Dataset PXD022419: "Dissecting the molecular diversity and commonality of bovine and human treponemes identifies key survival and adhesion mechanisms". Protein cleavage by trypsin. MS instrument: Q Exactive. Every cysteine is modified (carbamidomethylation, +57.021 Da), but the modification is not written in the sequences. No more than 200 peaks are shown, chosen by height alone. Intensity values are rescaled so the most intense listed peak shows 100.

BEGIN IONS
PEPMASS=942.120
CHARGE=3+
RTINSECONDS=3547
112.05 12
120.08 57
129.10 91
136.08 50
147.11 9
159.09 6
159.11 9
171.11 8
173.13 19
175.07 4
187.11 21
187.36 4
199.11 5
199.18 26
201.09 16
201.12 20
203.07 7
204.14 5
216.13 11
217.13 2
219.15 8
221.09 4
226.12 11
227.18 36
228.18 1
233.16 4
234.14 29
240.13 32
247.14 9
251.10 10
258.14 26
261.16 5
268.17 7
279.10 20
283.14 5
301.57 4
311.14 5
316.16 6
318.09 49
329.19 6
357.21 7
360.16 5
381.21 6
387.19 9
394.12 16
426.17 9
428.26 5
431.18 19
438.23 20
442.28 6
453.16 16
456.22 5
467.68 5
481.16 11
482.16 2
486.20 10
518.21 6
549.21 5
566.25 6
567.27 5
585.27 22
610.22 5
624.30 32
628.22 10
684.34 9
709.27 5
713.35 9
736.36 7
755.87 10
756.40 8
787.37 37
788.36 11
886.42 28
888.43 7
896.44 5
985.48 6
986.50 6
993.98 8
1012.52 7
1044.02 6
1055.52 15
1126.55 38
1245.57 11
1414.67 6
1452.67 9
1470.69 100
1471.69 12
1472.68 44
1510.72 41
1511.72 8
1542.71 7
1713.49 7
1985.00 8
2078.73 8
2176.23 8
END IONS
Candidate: ISDDYFVSVAEKPQMEVVYGEGFSK (0.99)
Mods: none
Elemental formula: C128H190N28O42S
Monoisotopic mass: 2823.3313 Da
Share of listed intensity explained: 55%
Bond coverage: 11 of 24
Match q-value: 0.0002
Protein: Uncharacterized protein (TPE_1064, S5ZTV4)
Protein positions: 27-51
Observed mass: 2823.338 Da
Residues whose order the peaks leave open: I1-S2, Y5-K12, P13-Q14, M15-V17, G20-E21
Assignments:
- F immonium, 120.08
- y1-H2O+, 129.10
- Y immonium, 136.08
- y1+, 147.11
- a2+, 173.13
- b2+, 201.12
- y2-H2O+, 216.13
- y2-H2O+ iso1, 217.13
- y2+, 234.14
- int SVA-H2O, 240.13
- int SVA, 258.14
- int SDD, 318.09
- int MEV, 360.16
- y3+, 381.21
- int SVAE, 387.19
- int DDY, 394.12
- int DYF, 426.17
- b4+, 431.18
- y4+, 438.23
- int SDDY, 481.16
- int SDDY iso1, 482.16
- int PQME, 486.20
- int PQMEV, 585.27
- y6+, 624.30
- int PQMEVV, 684.34
- y7+, 787.37
- y8+, 886.42
- y11+, 1245.57
- y13-H2O+, 1452.67
- y13+, 1470.69
- y13+ iso1, 1471.69